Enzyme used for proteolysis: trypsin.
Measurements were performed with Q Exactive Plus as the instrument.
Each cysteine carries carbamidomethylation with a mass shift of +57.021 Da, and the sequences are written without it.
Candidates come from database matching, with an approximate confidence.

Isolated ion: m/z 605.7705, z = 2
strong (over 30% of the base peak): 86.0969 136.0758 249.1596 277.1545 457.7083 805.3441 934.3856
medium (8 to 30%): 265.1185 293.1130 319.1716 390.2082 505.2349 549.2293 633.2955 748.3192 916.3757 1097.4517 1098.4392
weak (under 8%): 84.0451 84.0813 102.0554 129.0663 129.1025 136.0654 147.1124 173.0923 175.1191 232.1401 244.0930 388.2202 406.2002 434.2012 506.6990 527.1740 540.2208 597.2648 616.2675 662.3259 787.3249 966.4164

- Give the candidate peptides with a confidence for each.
  IYEGDQDASGR - 0.99

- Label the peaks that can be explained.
  - 84.0451: imm E-H2O
- 86.0969: imm L/I
- 102.0554: imm E
- 136.0758: imm Y
- 175.1191: y1
- 232.1401: y2
- 244.0930: internal DQ
- 249.1596: a2
- 265.1185: internal YE-CO
- 277.1545: b2
- 293.1130: internal YE
- 319.1716: y3
- 390.2082: y4
- 406.2002: b3
- 505.2349: y5
- 540.2208: y10-H2O++
- 549.2293: y10++
- 597.2648: p-NH3++
- 616.2675: y6-NH3
- 633.2955: y6
- 748.3192: y7
- 787.3249: y8-H2O
- 805.3441: y8
- 916.3757: y9-H2O
- 934.3856: y9
- 1097.4517: y10

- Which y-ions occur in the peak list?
  y1, y2, y3, y4, y5, y6, y7, y8, y9 and y10.